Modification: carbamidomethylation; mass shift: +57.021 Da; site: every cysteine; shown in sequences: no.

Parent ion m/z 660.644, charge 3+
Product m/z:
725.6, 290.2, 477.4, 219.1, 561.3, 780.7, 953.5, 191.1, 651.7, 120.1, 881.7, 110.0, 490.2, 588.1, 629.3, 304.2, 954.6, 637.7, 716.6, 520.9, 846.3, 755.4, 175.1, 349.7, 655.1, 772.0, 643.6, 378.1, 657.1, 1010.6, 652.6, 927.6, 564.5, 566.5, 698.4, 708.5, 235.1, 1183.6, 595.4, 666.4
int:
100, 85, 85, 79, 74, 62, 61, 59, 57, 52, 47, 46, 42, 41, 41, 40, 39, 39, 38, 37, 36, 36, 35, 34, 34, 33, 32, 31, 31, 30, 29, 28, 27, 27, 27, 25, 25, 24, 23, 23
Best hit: AFALQHEETPTGHAGEER
Chance of being right: 0.99
Molecular formula: C84H126N26O30
Explained intensity: 66%
Protein match: Uncharacterized protein (TGME49_319900, S8F9P9)
Location: 1937-1954
Species: Toxoplasma gondii
Neutral mass: 1978.910 Da
Order not fixed by the main ion series: A1-F2, L4-Q5, E8-T9, P10-T11, G15-E16
Matched peaks: immonium H 110.0, immonium F 120.1, y1 175.1, a2 191.1, b2 219.1, b3 290.2, y2 304.2, y6(2+) 349.7, y9(2+) 477.4, y4 490.2, y5 561.3, y15(3+) 564.5, y16(3+) 588.1, p-H2O(3+) 655.1, y12(2+) 657.1, y6 698.4, y13(2+) 725.6, y7 755.4, y15(2+) 846.3, y16(2+) 881.7, y9 953.5, y9+i 954.6, y11 1183.6

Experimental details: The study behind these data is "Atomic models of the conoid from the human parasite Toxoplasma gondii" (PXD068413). The sample originates from Toxoplasma gondii. The enzyme used for digestion was trypsin. The measurements were made on Orbitrap Eclipse. MS2 resolution: low (0.5 m/z tolerance).